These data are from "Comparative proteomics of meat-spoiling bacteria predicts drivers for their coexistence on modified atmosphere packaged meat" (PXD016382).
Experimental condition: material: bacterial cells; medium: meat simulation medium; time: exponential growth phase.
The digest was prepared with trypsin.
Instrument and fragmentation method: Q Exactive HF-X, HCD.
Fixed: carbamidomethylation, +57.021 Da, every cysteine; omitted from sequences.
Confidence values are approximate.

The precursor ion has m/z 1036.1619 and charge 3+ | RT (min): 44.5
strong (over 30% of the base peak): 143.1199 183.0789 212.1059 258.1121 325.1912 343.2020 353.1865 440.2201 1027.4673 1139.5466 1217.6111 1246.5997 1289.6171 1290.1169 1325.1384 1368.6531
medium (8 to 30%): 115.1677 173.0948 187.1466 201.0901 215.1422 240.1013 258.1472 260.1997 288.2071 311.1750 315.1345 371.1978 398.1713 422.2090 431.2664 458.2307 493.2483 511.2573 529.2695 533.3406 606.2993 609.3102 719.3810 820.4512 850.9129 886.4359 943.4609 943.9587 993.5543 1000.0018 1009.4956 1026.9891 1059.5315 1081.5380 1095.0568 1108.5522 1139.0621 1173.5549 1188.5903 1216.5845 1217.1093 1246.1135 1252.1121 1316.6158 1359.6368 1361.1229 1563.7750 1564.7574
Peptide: EAGISASDVDYINAHGTSTPANDSAETTAIK
Chance of being right: 90%
Other contenders: none found
Mods: none
Error: +8.5 ppm
Explained intensity: 63%
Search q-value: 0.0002
Protein: 3-oxoacyl-[acyl-carrier-protein] synthase 2 (fabF, A0AAW9K1L4)
Assignments:
mz,ion
258.11,b3
1368.65,y27++
1290.12,y25++ isotope
343.20,a4
1217.61,y12
1289.62,y25++
183.08,b2-H2O
440.22,b5-H2O
353.19,b4-H2O
1325.14,y26++
943.96,y19++ isotope
371.20,b4
1188.59,y23++
1139.06,y22++
1081.54,y21++
398.17,int PAND
201.09,b2
1563.78,y16
820.45,y8
240.10,b3-H2O
1246.11,y24++
609.31,y12++
943.46,y19++
1000.00,y20++
173.09,a2
1316.62,y26-NH3++
511.26,b6-H2O
850.91,y17++
258.15,int GIS
533.34,y5
886.44,y18++
1359.64,y27-H2O++
529.27,b6
458.23,b5
260.20,y2